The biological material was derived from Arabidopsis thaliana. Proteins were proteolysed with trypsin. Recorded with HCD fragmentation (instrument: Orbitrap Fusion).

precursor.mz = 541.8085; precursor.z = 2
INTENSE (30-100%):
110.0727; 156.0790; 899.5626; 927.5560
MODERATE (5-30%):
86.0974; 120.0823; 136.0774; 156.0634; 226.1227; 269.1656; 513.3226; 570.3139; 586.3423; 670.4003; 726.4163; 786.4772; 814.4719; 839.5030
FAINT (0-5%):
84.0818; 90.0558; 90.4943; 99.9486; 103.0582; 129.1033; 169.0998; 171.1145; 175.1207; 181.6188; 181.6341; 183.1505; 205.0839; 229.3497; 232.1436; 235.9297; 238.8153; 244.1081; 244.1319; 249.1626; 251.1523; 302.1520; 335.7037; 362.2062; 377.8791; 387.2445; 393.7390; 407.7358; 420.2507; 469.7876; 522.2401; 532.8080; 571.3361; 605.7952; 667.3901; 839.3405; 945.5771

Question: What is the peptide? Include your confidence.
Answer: GSVLRPGFIH
P(correct): 99%

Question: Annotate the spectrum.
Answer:
* 156.0790 = y1
* 269.1656 = y2
* 570.3139 = y5
* 726.4163 = y6
* 839.5030 = y7
* 420.2507 = y7^2
* 469.7876 = y8^2
* 244.1319 = b3
* 513.3226 = b5
* 667.3901 = b7
* 814.4719 = b8
* 407.7358 = b8^2
* 927.5560 = b9
* 251.1523 = y2-H2O
* 226.1227 = b3-H2O
* 786.4772 = a8
* 899.5626 = a9
* 532.8080 = p-H2O^2
* 302.1520 = int PGF
* 86.0974 = imm L/I
* 110.0727 = imm H
* 120.0823 = imm F

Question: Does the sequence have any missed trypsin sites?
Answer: No missed sites.

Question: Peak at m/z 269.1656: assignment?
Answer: What appears at m/z 269.1656 is y2, namely the last 2 residues (IH), charge 1+.